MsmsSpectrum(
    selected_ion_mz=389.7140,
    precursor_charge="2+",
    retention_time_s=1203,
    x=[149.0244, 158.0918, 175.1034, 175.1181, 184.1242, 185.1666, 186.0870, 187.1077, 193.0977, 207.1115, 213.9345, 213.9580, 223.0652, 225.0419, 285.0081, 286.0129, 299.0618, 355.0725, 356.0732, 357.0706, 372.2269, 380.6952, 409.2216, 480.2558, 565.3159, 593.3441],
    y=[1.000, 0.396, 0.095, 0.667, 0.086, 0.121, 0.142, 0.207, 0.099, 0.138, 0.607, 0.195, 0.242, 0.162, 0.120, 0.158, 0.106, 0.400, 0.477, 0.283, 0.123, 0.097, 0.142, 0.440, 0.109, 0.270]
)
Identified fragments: 158.0918: a2, 175.1181: y1, 186.0870: b2, 409.2216: y3, 480.2558: y4, 593.3441: y5
Possible peptides: {"NALAYAR": "near certain, 99%"}
PTMs: none | Monoisotopic mass: 777.4133 Da | Precursor error: +0.1 ppm | Matched intensity: 30% | Bond coverage: 4 of 6 | From protein: Uncharacterized protein Rv2030c (Rv2030c, P9WLM1) | Residues: 445-451 | Precursor neutral mass: 777.413 Da | Order not shown by the fragments: N1-A2, Y5-A6

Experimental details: Sample source (organism): Mycobacterium tuberculosis. The sample: material: cells; medium: Middlebrook 7H9 with OADC; extract: whole-cell lysate, in-gel trypsin digest. Proteolysis was carried out with trypsin. Source instrument: Q Exactive.